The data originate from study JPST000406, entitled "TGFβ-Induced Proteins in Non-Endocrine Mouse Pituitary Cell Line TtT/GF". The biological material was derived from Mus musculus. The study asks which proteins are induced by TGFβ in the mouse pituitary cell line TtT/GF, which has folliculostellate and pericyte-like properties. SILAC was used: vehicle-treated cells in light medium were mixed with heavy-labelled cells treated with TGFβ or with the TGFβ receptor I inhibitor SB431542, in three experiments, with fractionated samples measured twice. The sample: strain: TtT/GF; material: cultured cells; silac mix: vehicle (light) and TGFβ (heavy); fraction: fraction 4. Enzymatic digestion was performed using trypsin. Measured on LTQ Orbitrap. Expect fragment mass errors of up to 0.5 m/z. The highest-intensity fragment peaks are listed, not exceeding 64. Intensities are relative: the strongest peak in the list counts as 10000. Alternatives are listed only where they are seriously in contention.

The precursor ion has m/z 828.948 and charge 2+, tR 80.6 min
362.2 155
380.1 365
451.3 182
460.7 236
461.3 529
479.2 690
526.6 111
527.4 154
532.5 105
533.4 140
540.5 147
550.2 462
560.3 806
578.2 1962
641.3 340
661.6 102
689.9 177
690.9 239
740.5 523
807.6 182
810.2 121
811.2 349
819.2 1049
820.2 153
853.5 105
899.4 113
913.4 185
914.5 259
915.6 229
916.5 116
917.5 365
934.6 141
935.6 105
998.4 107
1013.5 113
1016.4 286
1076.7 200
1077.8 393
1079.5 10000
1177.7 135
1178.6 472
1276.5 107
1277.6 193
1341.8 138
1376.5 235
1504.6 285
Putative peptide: VSEYVPEIVNFVQK(+6)
Match confidence: 99%
Not ruled out: -
Modifications: a heavy SILAC label on K14; Calculated mass: 1655.8866 Da; Intensity explained: 75%; Cleavages seen: 7 of 13; From protein: Cysteine--tRNA ligase, cytoplasmic (Cars1, Q9ER72); Location: 324-337; Taxon: Mus musculus; Precursor neutral mass: 1655.881 Da; Residues the ladder does not order: V1-Y4, P6-I8, N10-F11
Peak annotations: 380.1: y3 | 641.3: y5 | 740.5: y6 | 1079.5: y9 | 1178.6: y10 | 479.2: b4 | 578.2: b5 | 917.5: b8 | 1016.4: b9 | 1277.6: b11 | 1376.5: b12 | 1504.6: b13 | 461.3: b4-H2O | 560.3: b5-H2O | 998.4: b9-H2O | 550.2: a5